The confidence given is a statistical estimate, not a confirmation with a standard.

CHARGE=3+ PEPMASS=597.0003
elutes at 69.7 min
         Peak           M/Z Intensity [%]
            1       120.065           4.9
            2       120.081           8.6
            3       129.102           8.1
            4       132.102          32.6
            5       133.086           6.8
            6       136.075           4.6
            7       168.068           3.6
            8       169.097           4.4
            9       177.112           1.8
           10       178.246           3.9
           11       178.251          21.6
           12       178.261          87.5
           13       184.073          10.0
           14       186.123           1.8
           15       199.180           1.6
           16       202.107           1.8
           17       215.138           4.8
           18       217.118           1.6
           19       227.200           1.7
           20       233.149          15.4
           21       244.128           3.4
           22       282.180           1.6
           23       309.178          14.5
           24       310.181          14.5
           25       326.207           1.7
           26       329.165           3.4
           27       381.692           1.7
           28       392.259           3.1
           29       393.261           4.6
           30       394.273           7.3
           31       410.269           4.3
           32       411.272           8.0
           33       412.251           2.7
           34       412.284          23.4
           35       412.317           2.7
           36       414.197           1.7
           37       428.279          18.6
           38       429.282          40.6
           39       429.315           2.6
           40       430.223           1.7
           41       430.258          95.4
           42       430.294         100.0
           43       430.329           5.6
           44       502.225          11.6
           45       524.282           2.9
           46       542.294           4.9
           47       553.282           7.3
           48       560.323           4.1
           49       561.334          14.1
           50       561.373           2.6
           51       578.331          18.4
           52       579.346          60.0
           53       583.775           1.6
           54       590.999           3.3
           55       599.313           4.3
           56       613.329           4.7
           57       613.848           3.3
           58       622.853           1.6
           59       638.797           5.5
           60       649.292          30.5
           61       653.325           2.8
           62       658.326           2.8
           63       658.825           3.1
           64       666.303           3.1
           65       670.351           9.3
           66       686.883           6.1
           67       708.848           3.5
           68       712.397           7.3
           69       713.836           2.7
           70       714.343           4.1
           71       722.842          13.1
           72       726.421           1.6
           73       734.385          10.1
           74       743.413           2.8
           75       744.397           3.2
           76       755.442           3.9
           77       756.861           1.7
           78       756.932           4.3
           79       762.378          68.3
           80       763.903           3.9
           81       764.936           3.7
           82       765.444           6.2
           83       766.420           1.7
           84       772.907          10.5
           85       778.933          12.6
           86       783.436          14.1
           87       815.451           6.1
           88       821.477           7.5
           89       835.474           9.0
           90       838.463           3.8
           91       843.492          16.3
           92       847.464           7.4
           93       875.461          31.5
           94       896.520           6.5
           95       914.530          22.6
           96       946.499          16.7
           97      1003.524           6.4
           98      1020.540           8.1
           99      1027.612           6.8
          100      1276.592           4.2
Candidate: RSEEFLIAGKLQDGLL 99%
Modifications: none; Chemical formula: C80H133N21O25; Calculated monoisotopic mass: 1787.9781 Da; Mass error: +0.5 ppm; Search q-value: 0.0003; Organism: Homo sapiens; Order taken from the database: R1-E4, K10-L11
Fragment assignments:
ion	m/z
imm F	120.081
y1+	132.102
b6++	381.692
int(LQDG)	414.197
b4+	502.225
p-H2O+++	590.999
b11-H2O++	613.848
b11++	622.853
b5+	649.292
b12++	686.883
a6+	734.385
b13++	744.397
b6+	762.378
b14-H2O++	763.903
b14++	772.907
y8+	843.492
a7+	847.464
b7+	875.461
y9-H2O+	896.520
y9+	914.530
b8+	946.499
b9+	1003.524
y10+	1027.612

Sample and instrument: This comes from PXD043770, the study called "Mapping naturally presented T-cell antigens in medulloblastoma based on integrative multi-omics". Biological source: Homo sapiens. Recorded for this sample: material: brain tumor tissue; clinical group: medulloblastoma; extract: HLA class II immunoprecipitation (Tü39 and L243). Enzyme: none (no digestion step). Mass spectrometer Orbitrap Fusion Lumos, fragmentation HCD.